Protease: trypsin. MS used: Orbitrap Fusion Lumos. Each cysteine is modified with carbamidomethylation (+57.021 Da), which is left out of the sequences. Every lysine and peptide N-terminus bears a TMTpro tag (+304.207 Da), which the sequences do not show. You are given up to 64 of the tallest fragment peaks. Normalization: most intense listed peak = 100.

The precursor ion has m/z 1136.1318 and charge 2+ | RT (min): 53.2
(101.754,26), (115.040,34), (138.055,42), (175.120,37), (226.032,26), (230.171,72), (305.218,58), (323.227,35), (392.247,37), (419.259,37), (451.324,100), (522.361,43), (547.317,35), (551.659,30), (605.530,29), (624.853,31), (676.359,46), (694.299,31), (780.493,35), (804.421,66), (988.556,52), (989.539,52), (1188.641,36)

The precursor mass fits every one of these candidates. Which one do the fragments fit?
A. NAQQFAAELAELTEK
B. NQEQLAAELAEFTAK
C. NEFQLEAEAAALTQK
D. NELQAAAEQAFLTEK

Option B. Matching b and y ions: 2 for A, 8 for B, 2 for C and 2 for D.

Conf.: 99%
Fragment matches: 451.324 is y1 | 804.421 is b4 | 305.218 is tag ion | 988.556 is b6 | 676.359 is b3 | 522.361 is y2 | 419.259 is b1 | 1188.641 is b8 | 547.317 is b2